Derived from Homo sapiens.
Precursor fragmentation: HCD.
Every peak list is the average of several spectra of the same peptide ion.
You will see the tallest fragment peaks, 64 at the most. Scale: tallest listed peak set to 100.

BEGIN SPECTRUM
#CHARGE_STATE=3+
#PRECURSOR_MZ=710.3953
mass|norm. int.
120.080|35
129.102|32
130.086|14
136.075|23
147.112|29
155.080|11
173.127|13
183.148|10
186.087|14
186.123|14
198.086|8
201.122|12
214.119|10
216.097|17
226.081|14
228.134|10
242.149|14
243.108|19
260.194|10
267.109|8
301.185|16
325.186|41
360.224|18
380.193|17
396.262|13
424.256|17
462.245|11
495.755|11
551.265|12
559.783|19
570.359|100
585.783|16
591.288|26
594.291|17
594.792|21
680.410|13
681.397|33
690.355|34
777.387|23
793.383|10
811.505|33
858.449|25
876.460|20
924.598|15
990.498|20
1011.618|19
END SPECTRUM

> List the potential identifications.
- PGGIHEVSVNQSLLQPLNVK | 99%

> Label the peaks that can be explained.
y1 at 147.112, y3 at 360.224, y5 at 570.359, y7 at 811.505, y9 at 1011.618, b2 at 155.080, b4 at 325.186, b5 at 462.245, b6 at 591.288, b7 at 690.355, b8 at 777.387, b9 at 876.460, b10 at 990.498, b10^2 at 495.755, b11^2 at 559.783, y1-H2O at 129.102, y1-NH3 at 130.086, y6-NH3 at 681.397, b8-H2O^2 at 380.193, b9-H2O at 858.449, b11-NH3^2 at 551.265, b12-H2O^2 at 594.291, internal SL-CO at 173.127, internal VN-CO at 186.123, internal QS-H2O at 198.086, internal SL at 201.122, internal VN at 214.119, internal QS at 216.097, internal LN at 228.134, internal LQ at 242.149, internal NQ at 243.108, internal HE at 267.109, internal PLNV at 424.256, b12-H2O^2+i at 594.792

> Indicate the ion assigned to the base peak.
m/z 570.359 is identified as y5, representing the last 5 residues (PLNVK), charge 1+.

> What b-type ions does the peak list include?
b2, b4, b5, b6, b7, b8, b9, b10 and b11.

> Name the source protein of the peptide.
Keratin, type II cytoskeletal 2 epidermal (KRT2, P35908), residues 147 to 166.

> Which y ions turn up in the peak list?
y1, y3, y5, y7 and y9.